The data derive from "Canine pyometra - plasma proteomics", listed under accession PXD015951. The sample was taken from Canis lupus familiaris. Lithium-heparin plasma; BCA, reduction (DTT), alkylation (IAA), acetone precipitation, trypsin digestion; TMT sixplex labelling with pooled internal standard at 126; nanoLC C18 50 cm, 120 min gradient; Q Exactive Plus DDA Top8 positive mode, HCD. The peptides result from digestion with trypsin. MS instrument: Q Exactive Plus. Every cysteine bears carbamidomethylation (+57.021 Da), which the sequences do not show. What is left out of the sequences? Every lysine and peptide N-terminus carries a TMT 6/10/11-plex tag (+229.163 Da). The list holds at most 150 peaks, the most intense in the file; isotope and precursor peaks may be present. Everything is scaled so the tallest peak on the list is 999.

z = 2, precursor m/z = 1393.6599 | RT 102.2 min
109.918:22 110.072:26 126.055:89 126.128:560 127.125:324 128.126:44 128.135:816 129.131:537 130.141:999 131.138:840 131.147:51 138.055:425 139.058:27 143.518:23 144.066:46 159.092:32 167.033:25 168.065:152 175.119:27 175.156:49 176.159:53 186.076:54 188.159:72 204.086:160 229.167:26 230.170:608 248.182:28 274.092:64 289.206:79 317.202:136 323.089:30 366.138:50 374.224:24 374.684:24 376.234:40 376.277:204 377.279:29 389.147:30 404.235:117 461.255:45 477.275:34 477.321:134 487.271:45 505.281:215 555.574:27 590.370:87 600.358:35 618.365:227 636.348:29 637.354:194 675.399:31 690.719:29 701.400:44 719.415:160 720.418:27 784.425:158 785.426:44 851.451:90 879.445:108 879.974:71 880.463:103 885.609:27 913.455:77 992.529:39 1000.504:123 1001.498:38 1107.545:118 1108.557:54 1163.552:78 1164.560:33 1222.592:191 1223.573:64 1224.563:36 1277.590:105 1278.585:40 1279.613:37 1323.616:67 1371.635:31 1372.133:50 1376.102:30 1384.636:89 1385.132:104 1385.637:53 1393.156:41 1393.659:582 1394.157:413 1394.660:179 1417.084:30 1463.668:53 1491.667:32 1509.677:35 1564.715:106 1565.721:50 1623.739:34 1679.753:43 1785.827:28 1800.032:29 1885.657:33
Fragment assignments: {"126.13": "tag reporter", "127.13": "tag reporter", "128.13": "tag reporter", "128.14": "tag reporter", "129.13": "tag reporter", "130.14": "tag reporter", "131.14": "tag reporter", "131.15": "tag reporter", "159.09": "Imm-W", "230.17": "cleaved tag", "289.21": "a1", "317.20": "b1", "376.23": "a2", "376.28": "y1", "377.28": "y1 13C", "389.15": "internal CLD", "404.24": "b2", "477.32": "y2", "487.27": "b3-H2O", "505.28": "b3", "590.37": "a4", "600.36": "b4-H2O", "618.37": "b4", "637.35": "y3", "701.40": "b5-H2O", "719.42": "b5", "720.42": "b5 13C", "784.43": "y4", "785.43": "y4 13C", "851.45": "a6", "879.45": "b6", "913.46": "y5", "992.53": "b7", "1000.50": "y6", "1107.55": "b8", "1108.56": "b8 13C", "1163.55": "y7", "1164.56": "y7 13C", "1222.59": "b9", "1277.59": "y8", "1278.59": "y8 13C", "1323.62": "b10", "1384.64": "precursor-H2O^2+", "1385.13": "precursor-H2O^2+ 13C", "1385.64": "precursor-H2O^2+ 13C2", "1393.66": "precursor^2+", "1394.16": "precursor^2+ 13C", "1394.66": "precursor^2+ 13C2", "1463.67": "y9", "1491.67": "b11-H2O", "1509.68": "b11", "1564.72": "y10", "1565.72": "y10 13C", "1623.74": "b12", "1679.75": "y11"}
Best hit: SSTLTCLDDTWNYSEFCTK (99%)
Mods: only the fixed ones
Precursor error: +2.6 ppm
Matched intensity: 81%
Bond coverage: 18 of 18
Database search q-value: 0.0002
Source protein: Complement component 4 binding protein alpha (LOC100855476, A0A8C0YYV5)
Position in protein: 98-116